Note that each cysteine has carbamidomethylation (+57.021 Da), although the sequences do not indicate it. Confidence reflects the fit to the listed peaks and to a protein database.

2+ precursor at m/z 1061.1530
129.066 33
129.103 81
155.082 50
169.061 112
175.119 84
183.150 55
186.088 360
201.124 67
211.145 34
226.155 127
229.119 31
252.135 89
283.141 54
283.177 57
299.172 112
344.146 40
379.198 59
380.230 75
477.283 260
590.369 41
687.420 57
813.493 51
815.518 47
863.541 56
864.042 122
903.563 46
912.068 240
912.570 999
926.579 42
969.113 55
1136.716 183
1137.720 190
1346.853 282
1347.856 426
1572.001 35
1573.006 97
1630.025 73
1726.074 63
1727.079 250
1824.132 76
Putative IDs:
* GQLPPGPKPLPILGNLLQLR (confidence 90%)
Mods: none | Calculated mass: 2120.2834 Da | Mass error: +3.8 ppm | Backbone bonds with an ion: 9 of 19 | Source protein: Cytochrome P450 2F2 (Cyp2f2, P33267) | Position in protein: 28-47 | Organism: Mus musculus | Neutral mass: 2120.291 Da
Peak annotations: 169.061 b2-NH3, 175.119 y1, 186.088 b2, 252.135 internal PPG, 283.177 internal GPK, 299.172 b3, 379.198 b4-NH3, 380.230 internal PGPK, 477.283 internal PPGPK, 590.369 internal PGPKPL, 813.493 y7, 863.541 y16++, 903.563 y17-NH3++, 912.068 y17++, 926.579 y8, 1136.716 y10, 1137.720 y10 isotope, 1346.853 y12, 1347.856 y12 isotope, 1572.001 y14, 1726.074 y16

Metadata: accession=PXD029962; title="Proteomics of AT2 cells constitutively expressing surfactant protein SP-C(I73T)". Species sampled: Mus musculus. Sample conditions: strain: C57BL/6J; material: isolated lung alveolar type 2 cells; genotype: wild type (WT/CreERT). For digestion, trypsin was used. MS instrument: Q Exactive HF | fragmentation: HCD.